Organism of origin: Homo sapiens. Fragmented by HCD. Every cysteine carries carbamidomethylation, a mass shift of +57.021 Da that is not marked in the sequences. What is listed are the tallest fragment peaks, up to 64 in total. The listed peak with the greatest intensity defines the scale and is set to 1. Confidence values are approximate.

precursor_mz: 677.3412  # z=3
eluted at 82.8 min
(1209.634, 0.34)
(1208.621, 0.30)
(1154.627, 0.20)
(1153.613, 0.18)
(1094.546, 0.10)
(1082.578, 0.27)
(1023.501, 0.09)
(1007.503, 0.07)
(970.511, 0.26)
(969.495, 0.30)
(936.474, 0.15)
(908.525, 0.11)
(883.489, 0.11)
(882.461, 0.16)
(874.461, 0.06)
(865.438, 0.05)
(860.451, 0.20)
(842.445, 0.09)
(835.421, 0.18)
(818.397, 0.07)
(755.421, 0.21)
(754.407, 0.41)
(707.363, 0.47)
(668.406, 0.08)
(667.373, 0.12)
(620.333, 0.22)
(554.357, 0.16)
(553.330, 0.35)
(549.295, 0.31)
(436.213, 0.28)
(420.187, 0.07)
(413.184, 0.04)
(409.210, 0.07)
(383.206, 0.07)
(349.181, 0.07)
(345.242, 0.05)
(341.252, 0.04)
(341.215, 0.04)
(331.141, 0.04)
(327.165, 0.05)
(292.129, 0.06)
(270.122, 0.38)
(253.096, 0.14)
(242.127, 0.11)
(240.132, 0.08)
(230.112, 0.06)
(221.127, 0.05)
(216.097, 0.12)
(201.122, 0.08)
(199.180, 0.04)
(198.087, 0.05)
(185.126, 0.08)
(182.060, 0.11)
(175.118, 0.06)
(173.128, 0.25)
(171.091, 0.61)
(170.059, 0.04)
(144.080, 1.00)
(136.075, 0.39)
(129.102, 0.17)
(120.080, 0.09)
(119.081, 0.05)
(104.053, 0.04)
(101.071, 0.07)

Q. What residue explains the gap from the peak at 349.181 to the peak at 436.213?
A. The gap equals 87.032 and corresponds to serine (S), which has a residue mass of 87.032.

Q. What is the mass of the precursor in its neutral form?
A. 2029.002 Da, where the mass equals 3 times (m/z − 1.00728).

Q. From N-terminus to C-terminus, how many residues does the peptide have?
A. It has 19 residues.

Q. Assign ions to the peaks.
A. {"y1 +R": 175.118, "y3 +SS": 349.181, "y4 +S": 436.213, "y5 +L": 549.295, "y6 +A": 620.333, "y7 +S": 707.363, "y8 +Q": 835.421, "y9 +T": 936.474, "y10 +A": 1007.503, "b3 +KLV": 341.252, "b8": 860.451, "b9 +Y": 1023.501, "b10 +A": 1094.546, "y8-NH3": 818.397, "y8-H2O++": 409.210, "b5-H2O": 553.330, "b8-H2O": 842.445, "Imm-Q": 101.071, "Imm-M": 104.053, "Imm-Y": 136.075}

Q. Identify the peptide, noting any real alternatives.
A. {"KLVTEMGTYATQSALSSSR": 0.99}